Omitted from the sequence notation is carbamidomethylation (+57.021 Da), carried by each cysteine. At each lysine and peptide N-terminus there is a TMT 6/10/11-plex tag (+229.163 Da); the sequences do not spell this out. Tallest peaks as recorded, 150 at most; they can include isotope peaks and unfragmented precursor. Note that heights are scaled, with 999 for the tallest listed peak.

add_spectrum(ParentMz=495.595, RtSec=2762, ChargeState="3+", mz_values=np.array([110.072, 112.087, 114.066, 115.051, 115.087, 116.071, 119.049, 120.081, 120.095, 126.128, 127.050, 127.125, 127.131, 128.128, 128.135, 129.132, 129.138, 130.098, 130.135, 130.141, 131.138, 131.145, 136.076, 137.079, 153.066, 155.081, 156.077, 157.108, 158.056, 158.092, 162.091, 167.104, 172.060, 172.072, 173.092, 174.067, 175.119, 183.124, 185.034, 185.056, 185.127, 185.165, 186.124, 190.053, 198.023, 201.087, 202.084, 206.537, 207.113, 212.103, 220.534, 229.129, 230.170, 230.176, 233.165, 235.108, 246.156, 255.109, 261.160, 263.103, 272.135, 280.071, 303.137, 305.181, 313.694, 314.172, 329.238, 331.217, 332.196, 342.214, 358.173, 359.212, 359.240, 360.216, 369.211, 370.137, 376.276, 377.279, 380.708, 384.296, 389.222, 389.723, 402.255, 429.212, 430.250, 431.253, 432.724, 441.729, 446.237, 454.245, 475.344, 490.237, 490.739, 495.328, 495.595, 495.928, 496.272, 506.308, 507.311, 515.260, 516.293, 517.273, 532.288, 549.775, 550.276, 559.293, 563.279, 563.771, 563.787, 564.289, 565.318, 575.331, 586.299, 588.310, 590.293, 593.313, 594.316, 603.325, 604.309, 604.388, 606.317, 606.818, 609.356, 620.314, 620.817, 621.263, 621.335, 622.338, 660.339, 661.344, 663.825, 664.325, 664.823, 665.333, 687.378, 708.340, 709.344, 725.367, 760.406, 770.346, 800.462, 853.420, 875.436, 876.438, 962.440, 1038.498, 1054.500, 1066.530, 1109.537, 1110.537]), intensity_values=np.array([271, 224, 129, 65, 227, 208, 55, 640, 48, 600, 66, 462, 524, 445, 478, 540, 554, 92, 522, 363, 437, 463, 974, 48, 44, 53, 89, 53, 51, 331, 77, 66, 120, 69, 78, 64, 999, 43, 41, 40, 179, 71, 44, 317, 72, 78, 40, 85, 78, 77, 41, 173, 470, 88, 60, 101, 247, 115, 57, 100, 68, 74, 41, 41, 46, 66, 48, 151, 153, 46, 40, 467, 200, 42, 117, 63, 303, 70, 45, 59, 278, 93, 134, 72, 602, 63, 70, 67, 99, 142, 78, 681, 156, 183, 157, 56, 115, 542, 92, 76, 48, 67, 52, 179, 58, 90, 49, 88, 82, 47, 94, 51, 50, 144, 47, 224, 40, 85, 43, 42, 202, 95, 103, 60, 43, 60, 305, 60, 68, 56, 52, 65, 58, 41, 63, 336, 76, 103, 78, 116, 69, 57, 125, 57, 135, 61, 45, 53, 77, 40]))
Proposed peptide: EAYDRDFLAR (prob. 0.99)
Molecular formula: C63[13C]4H102N17[15N]O20 | Monoisotopic mass: 1483.7622 Da | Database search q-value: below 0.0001 | Taxon: Homo sapiens | Order taken from the database: none
Peaks accounted for: Imm-R-NH3 (112.087) | Imm-F (120.081) | reporter ion (126.128) | reporter ion (127.125) | reporter ion (127.131) | reporter ion (128.128) | reporter ion (128.135) | reporter ion (129.132) | reporter ion (129.138) | reporter ion (130.135) | reporter ion (130.141) | reporter ion (131.138) | reporter ion (131.145) | Imm-Y (136.076) | Imm-Y isotope (137.079) | y1-H2O (157.108) | y1-NH3 (158.092) | y1 (175.119) | LA internal (185.127) | AY-CO internal (207.113) | y2-NH3 (229.129) | intact tag (230.170) | FL-CO internal (233.165) | AY internal (235.108) | y2 (246.156) | FL internal (261.160) | DF internal (263.103) | DR internal (272.135) | a1 (331.217) | FLA internal (332.196) | y3-NH3 (342.214) | b1 (359.212) | y3 (359.240) | b1 isotope (360.216) | y6-NH3++ (380.708) | y6++ (389.222) | y6++ isotope (389.723) | a2 (402.255) | b2 (430.250) | b2 isotope (431.253) | b5++ (432.724) | b6++ (490.237) | b6++ isotope (490.739) | parent+++ (495.595) | parent+++ isotope (495.928) | y4 (506.308) | y4 isotope (507.311) | RDFL internal (532.288) | b7++ (563.771) | y9++ (563.787) | y9++ isotope (564.289) | a3 (565.318) | b3 (593.313) | b3 isotope (594.316) | y5-H2O (603.325) | y5-NH3 (604.309) | b8++ (620.314) | b8++ isotope (620.817) | y5 (621.335) | y5 isotope (622.338) | b4 (708.340) | b4 isotope (709.344) | y6-NH3 (760.406) | y7-NH3 (875.436) | y7-NH3 isotope (876.438) | b6-NH3 (962.440) | y8-NH3 (1038.498) | y9-NH3 (1109.537) | y9-NH3 isotope (1110.537)

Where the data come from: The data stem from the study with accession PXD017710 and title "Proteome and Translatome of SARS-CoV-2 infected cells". The sample was sourced from Homo sapiens. The sample: run type: fraction series; material: cells; fraction: 2. Protease for the digest: trypsin. Fragmentation was carried out by HCD, with Q Exactive HF as the instrument.